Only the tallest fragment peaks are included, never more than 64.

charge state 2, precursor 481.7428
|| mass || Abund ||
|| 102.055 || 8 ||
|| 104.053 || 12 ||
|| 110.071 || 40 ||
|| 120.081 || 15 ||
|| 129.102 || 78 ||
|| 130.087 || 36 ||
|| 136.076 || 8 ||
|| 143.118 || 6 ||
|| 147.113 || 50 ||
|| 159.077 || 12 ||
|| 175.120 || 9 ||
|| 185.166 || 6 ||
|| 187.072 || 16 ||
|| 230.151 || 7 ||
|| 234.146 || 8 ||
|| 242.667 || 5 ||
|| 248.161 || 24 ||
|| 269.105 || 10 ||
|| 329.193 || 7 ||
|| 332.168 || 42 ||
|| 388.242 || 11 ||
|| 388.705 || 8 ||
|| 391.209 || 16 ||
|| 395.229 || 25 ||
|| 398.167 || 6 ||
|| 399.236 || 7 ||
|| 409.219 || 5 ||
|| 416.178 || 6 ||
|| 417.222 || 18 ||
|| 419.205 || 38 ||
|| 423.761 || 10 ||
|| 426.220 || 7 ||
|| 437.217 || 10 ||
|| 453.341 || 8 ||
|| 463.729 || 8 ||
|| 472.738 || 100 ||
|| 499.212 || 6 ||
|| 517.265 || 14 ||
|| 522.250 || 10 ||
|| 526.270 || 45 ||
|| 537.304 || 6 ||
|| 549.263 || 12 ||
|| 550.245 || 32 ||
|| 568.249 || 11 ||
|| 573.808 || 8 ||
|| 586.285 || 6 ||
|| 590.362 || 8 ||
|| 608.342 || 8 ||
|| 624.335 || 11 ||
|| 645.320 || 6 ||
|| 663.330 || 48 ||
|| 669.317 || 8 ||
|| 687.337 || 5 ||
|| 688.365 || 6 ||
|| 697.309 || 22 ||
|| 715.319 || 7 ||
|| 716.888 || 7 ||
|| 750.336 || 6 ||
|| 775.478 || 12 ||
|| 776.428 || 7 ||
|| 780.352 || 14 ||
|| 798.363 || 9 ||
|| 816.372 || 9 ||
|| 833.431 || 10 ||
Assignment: EGIHMFTK
Assignment confidence: confident, 99%
Modified residues: none; Chemical formula: C43H67N11O12S; Theoretical neutral mass: 961.4691 Da; Precursor mass error: +2.0 ppm; Matched intensity: 73%; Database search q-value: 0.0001; From protein: FIST N domain protein (MMP1305, Q6LXP4); Location: 392-399; Organism: Methanococcus maripaludis; Neutral mass: 961.471 Da; Residues whose order the peaks leave open: none
Fragment annotation: 147.113 y1 | 248.161 y2 | 395.229 y3 | 526.270 y4 | 663.330 y5 | 332.168 y5(2+) | 388.705 y6(2+) | 833.431 y7 | 417.222 y7(2+) | 187.072 b2 | 437.217 b4 | 568.249 b5 | 715.319 b6 | 816.372 b7 | 129.102 y1-18 | 130.087 y1-17 | 230.151 y2-18 | 645.320 y5-18 | 419.205 b4-18 | 550.245 b5-18 | 697.309 b6-18 | 798.363 b7-18 | 102.055 a1 | 159.077 a2 | 409.219 a4 | 472.738 precursor-18(2+) | 269.105 int HM | 416.178 int HMF | 104.053 immonium M | 110.071 immonium H | 120.081 immonium F

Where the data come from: Organisms in this study: Nitratidesulfovibrio vulgaris str. Hildenborough and Methanococcus maripaludis S2. Recorded for this sample: treatment: monoculture; material: whole cells; medium: CCMA medium, anaerobic, 37 °C; time: stationary phase. Digestion of the proteins employed trypsin. Precursors were fragmented using HCD; instrument: Orbitrap Exploris 480.